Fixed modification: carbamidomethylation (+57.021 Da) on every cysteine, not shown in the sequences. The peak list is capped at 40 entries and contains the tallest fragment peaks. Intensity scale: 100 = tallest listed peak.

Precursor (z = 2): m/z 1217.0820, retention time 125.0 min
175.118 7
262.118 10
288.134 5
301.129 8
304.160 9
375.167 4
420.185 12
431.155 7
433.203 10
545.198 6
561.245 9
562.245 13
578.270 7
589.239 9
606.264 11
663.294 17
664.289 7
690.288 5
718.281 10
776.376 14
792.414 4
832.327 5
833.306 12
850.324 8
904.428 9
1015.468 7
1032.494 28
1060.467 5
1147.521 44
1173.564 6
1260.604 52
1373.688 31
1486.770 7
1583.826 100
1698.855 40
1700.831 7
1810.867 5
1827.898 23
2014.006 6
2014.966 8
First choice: ASFNWEDPLLLDQQLTEEER, 99%
Molecular formula: C107H161N27O38; Precursor error: -0.1 ppm; Intensity explained: 91%; Backbone bonds with an ion: 16 of 19; Source protein: glutaryl-CoA dehydrogenase (ETF) (gcdH, Q9I671); Neutral mass: 2432.149 Da
Fragment annotation:
  1583.826 y13
  1260.604 y10
  1147.521 y9
  1698.855 y14
  1373.688 y11
  1032.494 y8
  1827.898 y15
  663.294 y5
  776.376 y6
  562.245 y4
  833.306 b7-NH3
  420.185 b4
  606.264 b5
  433.203 y3
  718.281 b6-NH3
  262.118 internal-FN
  304.160 y2
  904.428 y7
  589.239 b5-NH3
  301.129 internal-NW
  578.270 a5
  1015.468 y8-NH3
  175.118 y1
  431.155 internal-WED
  1486.770 y12
  1173.564 b10
  545.198 internal-NWED
  288.134 b3-H2O
  1060.467 b9
  1810.867 y15-NH3
  832.327 b7-H2O
  792.414 y13²⁺

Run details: The sample analysed here came from Pseudomonas aeruginosa PAO1. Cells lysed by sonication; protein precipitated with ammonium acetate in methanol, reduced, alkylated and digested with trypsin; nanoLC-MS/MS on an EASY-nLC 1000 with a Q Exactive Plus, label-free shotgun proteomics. The protease used was trypsin.